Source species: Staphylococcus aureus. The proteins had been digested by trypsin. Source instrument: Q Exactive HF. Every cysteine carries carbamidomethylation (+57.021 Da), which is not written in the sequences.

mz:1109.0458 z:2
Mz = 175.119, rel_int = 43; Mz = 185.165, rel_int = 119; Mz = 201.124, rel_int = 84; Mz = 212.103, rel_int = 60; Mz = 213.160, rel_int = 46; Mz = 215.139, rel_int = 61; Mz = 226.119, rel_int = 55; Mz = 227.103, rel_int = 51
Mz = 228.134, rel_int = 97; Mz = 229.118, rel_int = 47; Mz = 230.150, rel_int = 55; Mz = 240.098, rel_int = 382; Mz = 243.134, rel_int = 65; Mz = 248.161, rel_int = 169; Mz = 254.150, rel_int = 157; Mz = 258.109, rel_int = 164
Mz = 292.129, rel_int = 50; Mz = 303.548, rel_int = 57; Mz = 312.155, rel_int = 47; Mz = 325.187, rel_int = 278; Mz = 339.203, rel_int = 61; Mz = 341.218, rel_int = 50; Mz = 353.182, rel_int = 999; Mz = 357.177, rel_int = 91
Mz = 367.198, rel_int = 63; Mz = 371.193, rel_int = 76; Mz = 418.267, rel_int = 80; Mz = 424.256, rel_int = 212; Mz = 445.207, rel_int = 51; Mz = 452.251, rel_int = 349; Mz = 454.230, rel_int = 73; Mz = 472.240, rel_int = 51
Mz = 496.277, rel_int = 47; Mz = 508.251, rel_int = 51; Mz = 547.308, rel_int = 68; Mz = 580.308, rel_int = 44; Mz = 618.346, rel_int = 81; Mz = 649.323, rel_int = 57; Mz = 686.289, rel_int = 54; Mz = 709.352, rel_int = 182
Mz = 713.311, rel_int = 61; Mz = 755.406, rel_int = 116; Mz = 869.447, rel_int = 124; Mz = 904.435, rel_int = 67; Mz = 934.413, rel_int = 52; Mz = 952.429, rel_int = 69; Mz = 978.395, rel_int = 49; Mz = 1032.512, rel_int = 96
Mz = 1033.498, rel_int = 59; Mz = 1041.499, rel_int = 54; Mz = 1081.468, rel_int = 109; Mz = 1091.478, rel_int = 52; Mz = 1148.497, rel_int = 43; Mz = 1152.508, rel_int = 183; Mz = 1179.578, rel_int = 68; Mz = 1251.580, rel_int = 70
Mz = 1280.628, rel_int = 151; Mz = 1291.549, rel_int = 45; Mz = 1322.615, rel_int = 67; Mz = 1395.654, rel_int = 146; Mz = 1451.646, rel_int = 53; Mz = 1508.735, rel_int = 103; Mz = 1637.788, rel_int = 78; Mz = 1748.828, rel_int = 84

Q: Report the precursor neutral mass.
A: Mass (neutral) 2216.077 Da, computed as (m/z − 1.00728) × 2.

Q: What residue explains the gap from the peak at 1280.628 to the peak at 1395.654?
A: A gap of 115.026 fits aspartate (D), residue mass 115.027.

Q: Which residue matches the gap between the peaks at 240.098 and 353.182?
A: The difference is 113.084, which corresponds to leucine or isoleucine (L/I), residue mass 113.084.

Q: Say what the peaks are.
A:
  185.17 internal LV-CO
  201.12 internal VT
  212.10 a2
  213.16 internal LV
  215.14 internal EL-CO
  228.13 internal VQ
  229.12 internal LD
  230.15 y2-H2O
  240.10 b2
  243.13 internal EL
  248.16 y2
  258.11 internal QE
  325.19 a3
  341.22 internal QLV
  353.18 b3
  357.18 internal VQE
  371.19 internal QEL
  418.27 y4
  424.26 a4
  452.25 b4
  508.25 y9-NH3++
  547.31 y5
  580.31 b5
  618.35 y6
  709.35 b6
  755.41 y7
  869.45 y8
  1032.51 y9
  1179.58 y10
  1280.63 y11
  1395.65 y12
  1508.74 y13
  1637.79 y14
  1748.83 y15-NH3

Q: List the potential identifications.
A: [-17.0265]-QQLVQELDTFYNHAEAVTK
Assignment confidence: secure
Other possibilities: -

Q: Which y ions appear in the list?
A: y2, y4, y5, y6, y7, y8, y9, y10, y11, y12, y13 and y14.

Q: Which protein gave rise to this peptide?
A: DNA repair protein Rad50 (EQ90_10465, A0A2C9TJZ8), residues 629 to 647; it is shared, with other genes numbering 18.

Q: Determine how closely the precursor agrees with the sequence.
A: The error is +0.9 ppm, given a calculated m/z of 1109.0448.